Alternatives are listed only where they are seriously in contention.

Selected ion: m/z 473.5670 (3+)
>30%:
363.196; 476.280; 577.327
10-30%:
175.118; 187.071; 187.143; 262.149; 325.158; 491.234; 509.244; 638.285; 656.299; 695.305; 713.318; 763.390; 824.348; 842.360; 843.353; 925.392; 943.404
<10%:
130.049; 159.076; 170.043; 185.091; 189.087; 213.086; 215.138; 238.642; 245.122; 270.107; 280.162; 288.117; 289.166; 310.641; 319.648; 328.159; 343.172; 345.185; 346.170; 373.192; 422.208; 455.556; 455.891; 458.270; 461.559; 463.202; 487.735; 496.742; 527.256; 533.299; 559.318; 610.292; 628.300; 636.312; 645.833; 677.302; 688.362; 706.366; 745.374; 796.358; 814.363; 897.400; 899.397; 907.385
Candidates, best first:
1. EGRPSEGETLTSR: near certain, 99%
Explained intensity: 85%
Bond coverage: 10 of 12
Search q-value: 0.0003
Observed mass: 1417.679 Da
Annotation:
* 159.076 = a2
* 175.118 = y1
* 185.091 = internal PS
* 187.071 = b2
* 187.143 = internal TL-CO
* 189.087 = internal TS
* 215.138 = internal TL
* 238.642 = y4++
* 245.122 = y2-NH3
* 262.149 = y2
* 270.107 = internal GET-H2O
* 280.162 = y5-H2O++
* 288.117 = internal GET
* 289.166 = y5++
* 319.648 = b6-H2O++
* 325.158 = b3-H2O
* 343.172 = b3
* 345.185 = y3-H2O
* 346.170 = y3-NH3
* 363.196 = y3
* 373.192 = y7-H2O++
* 422.208 = b4-H2O
* 458.270 = y4-H2O
* 463.202 = b9-H2O++
* 476.280 = y4
* 509.244 = b5-H2O
* 527.256 = b5
* 559.318 = y5-H2O
* 577.327 = y5
* 628.300 = a6
* 636.312 = y12-H2O++
* 638.285 = b6-H2O
* 656.299 = b6
* 688.362 = y6-H2O
* 695.305 = b7-H2O
* 706.366 = y6
* 713.318 = b7
* 745.374 = y7-H2O
* 763.390 = y7
* 814.363 = a8
* 824.348 = b8-H2O
* 842.360 = b8
* 925.392 = b9-H2O
* 943.404 = b9

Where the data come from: Protein cleavage by trypsin. How were the spectra acquired? On Orbitrap Exploris 480, using HCD.